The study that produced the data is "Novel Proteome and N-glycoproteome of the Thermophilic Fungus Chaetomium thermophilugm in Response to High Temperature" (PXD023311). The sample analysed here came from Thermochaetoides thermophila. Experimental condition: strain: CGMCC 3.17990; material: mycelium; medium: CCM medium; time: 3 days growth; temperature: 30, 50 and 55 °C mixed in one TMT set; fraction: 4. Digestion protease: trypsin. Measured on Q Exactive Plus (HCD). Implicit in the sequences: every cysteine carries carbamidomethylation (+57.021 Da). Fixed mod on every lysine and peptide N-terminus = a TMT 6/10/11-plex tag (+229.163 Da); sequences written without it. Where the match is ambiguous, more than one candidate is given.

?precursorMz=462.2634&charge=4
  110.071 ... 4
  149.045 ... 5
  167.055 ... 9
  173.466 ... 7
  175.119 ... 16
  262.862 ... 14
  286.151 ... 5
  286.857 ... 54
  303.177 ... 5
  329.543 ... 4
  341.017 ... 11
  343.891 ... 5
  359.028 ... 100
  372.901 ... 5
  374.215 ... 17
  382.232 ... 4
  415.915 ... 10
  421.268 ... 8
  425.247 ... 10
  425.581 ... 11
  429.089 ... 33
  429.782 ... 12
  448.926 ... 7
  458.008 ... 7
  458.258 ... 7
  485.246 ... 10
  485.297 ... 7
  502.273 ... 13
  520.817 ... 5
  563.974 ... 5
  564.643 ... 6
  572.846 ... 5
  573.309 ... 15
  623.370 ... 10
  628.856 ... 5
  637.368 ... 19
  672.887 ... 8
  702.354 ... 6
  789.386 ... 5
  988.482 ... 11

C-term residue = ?
Arginine (R).

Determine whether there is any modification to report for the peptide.
No.

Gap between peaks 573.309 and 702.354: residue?
The residue mass of glutamate (E) is 129.043, which matches the gap of 129.045.

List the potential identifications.
RKDQASEAQAQR (99%)

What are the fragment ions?
y1 +R	175.119
y2 +Q	303.177
y3 +A	374.215
y4 +Q	502.273
y5 +A	573.309
y6 +E	702.354
y7 +S	789.386
y9 +QA	988.482
b3++ +RKD	429.782
b3+++	286.857
b4+++ +Q	329.543
b6++ +AS	572.846
b6+++	382.232
b7++ +E	637.368
b7+++	425.247
b8++ +A	672.887
b8+++	448.926
y2-NH3	286.151
y4-NH3	485.246
b3-NH3++	421.268
b4-NH3++	485.297
b5-NH3++	520.817
b7-NH3++	628.856
parent-NH3++++	458.008
b7+++ M+1	425.581
parent-NH3++++ M+1	458.258

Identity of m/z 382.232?
mz=382.232; ion=b6+++; description=the first 6 residues (RKDQAS), charge 3+

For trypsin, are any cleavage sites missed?
2, located after R1 and K2.